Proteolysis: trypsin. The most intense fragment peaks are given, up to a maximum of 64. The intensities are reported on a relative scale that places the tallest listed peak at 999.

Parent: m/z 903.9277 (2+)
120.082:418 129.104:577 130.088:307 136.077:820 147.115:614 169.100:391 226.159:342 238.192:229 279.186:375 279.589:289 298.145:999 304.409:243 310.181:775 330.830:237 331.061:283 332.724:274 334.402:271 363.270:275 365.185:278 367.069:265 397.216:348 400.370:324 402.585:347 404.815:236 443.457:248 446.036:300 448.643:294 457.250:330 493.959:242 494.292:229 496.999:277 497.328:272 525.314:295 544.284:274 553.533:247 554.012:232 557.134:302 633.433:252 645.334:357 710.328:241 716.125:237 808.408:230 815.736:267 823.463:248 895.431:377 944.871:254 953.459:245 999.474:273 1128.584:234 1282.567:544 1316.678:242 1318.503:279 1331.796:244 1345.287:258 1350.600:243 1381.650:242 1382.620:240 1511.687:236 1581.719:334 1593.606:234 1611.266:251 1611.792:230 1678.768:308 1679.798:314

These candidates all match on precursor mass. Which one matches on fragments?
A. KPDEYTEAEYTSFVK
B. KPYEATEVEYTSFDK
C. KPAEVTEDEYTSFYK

Selected: C, KPAEVTEDEYTSFYK. b and y ions matched: 4 for A, 4 for B and 10 for C.

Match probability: 99%
Interpreted peaks: 298.145 internal PAE, 136.077 imm Y, 310.181 y2, 147.115 y1, 129.104 y1-H2O, 1282.567 y10, 120.082 imm F, 895.431 p-NH3^2, 279.186 b3-H2O, 645.334 y5, 397.216 internal PAEV, 226.159 b2, 1581.719 y13, 457.250 y3, 1678.768 y14, 130.088 y1-NH3, 525.314 b5, 544.284 y4, 999.474 b9, 1381.650 y11, 808.408 y6